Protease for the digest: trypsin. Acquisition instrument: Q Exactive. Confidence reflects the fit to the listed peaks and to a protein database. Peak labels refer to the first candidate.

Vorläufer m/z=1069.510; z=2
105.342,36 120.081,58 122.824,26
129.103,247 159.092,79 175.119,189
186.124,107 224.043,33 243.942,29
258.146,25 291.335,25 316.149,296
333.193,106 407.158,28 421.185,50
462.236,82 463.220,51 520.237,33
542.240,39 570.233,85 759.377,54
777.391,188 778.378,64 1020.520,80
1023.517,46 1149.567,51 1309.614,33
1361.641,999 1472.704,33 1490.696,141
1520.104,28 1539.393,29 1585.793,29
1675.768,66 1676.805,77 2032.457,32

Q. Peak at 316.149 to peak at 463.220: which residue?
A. gap=147.071; residue=phenylalanine (F); residue mass=147.068

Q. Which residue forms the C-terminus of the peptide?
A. Arginine (R).

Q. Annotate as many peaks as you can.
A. 120.081 = Imm-F | 175.119 = y1 | 186.124 = internal GK | 258.146 = internal KE | 316.149 = b3 | 333.193 = internal FGK | 421.185 = y3 | 462.236 = internal FGKE | 463.220 = b4 | 520.237 = b5 | 759.377 = b7-H2O | 777.391 = b7 | 1020.520 = y8 | 1149.567 = y9 | 1361.641 = y11 | 1490.696 = y12

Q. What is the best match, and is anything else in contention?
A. SDIFGKEPDEMLELIMDR
Conf.: 99%

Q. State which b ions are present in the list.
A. b3, b4, b5 and b7.

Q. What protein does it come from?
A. Protein translocase subunit SecA (secA, P28366), residues 674 to 691.